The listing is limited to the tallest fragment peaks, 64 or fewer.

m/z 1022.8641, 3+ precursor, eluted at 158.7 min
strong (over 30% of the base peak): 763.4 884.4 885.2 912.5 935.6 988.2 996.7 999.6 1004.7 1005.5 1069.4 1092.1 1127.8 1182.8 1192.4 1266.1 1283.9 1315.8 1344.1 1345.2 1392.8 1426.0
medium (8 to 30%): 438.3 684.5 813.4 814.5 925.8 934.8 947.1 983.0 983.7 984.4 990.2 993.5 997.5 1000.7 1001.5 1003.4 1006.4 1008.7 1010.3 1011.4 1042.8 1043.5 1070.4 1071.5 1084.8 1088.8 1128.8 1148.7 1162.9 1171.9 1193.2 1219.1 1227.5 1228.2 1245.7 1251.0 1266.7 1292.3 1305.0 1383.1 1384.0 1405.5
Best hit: (cam)-ILGC(cam)IAGAAGDLLDKLETQSAVEFVGYAK
ID confidence: 65%
Annotation: y4+ 438.3; y6+ 684.5; b15++ 763.4; y7+ or b8+ 813.4; b9+ or b17++ 884.4; y8+ 912.5; y9+ 983.7; b19-H2O++ 990.2; b20++ 1042.8; y20++ 1092.1; y21++ or b22++ 1127.8; b23++ 1192.4; y24++ 1227.5; b24++ 1266.1; y25++ 1283.9; b26++ 1344.1

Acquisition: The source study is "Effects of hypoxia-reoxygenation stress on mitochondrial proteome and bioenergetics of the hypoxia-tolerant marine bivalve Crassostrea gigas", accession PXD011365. The sample comes from Magallana gigas. Sample conditions: material: gill mitochondria; extract: phosphoprotein-enriched mitochondrial proteins. Digest: trypsin. Fragmentation = CID. Fragments were measured at unit resolution, so match them within 0.5 m/z.